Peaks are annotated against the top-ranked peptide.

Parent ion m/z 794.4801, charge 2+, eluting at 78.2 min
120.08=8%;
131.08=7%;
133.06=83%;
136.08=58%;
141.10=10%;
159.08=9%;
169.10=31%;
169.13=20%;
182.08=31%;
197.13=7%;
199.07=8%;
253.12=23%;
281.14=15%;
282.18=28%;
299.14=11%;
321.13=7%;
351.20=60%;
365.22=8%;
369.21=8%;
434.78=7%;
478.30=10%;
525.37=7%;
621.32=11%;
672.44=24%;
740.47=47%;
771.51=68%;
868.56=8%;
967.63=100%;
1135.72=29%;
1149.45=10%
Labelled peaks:
- y1 +Y, 182.08
- y2 +A, 253.12
- y6, 621.32
- b5, 525.37
- b6 +F, 672.44
- b7 +V, 771.51
- b8 +P, 868.56
- b8²⁺, 434.78
- b9 +V, 967.63
- b11 +PA, 1135.72
- SA-CO internal, 131.08
- PA-CO internal, 141.10
- SA internal, 159.08
- PA internal, 169.10
- VP-CO internal, 169.13
- VP internal, 197.13
- PAL internal, 282.18
- PVPA internal, 365.22
- PALS internal, 369.21
- PVPAL internal, 478.30
- immonium F, 120.08
- immonium Y, 136.08
Leading candidate: KALVLFVPVPALSAY
Posterior probability: 0.99
Competing matches: -
Modified residues: none
Theoretical neutral mass: 1586.9436 Da
Error: +1.3 ppm
Bond coverage: 8 of 14
Observed mass: 1586.946 Da
Cleavage: one end was not made by the enzyme
Stretches of unproven order: K1-L5, P10-A11, L12-S13

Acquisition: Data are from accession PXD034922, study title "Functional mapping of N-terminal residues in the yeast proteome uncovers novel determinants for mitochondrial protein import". Species sampled: Saccharomyces cerevisiae. Conditions of this sample: strain: BY4741; material: cells; genotype: ARD1-protein A tagged; treatment: bait Ard1p (NatA); extract: IgG affinity purification of translating ribosomes (sel-TRAP). Peptides were produced with trypsin as the protease. MS instrument: Q Exactive | fragmentation: HCD.